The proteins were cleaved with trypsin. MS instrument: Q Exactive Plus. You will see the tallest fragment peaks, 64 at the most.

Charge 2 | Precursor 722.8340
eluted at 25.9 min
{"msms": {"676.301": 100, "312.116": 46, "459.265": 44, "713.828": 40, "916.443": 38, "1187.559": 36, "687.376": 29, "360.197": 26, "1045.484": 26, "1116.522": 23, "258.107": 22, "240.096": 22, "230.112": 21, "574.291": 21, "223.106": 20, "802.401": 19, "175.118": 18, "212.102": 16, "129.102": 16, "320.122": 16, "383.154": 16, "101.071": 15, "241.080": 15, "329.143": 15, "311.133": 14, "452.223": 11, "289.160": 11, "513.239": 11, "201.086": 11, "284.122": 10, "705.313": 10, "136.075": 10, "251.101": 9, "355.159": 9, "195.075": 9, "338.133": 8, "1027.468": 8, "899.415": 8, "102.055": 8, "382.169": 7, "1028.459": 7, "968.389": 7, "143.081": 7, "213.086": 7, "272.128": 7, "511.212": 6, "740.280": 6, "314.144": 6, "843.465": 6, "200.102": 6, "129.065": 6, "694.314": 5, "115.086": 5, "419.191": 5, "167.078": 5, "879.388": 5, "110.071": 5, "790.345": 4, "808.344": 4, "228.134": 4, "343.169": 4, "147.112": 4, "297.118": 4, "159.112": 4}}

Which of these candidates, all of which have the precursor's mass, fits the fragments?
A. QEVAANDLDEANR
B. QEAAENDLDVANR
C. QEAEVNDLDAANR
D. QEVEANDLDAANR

Option: B; peptide: QEAAENDLDVANR.

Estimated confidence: almost certain, 99%
Fragment annotation: 175.118 = y1, 289.160 = y2, 360.197 = y3, 459.265 = y4, 574.291 = y5, 687.376 = y6, 802.401 = y7, 916.443 = y8, 1045.484 = y9, 1116.522 = y10, 1187.559 = y11, 258.107 = b2, 329.143 = b3, 343.169 = y3-NH3, 899.415 = y8-NH3, 1027.468 = y9-H2O, 1028.459 = y9-NH3, 240.096 = b2-H2O, 241.080 = b2-NH3, 311.133 = b3-H2O, 312.116 = b3-NH3, 382.169 = b4-H2O, 383.154 = b4-NH3, 511.212 = b5-H2O, 740.280 = b7-H2O, 968.389 = b9-H2O, 101.071 = a1, 230.112 = a2, 713.828 = precursor-H2O^2, 115.086 = int. AA-CO, 143.081 = int. AA, 201.086 = int. EA, 102.055 = imm E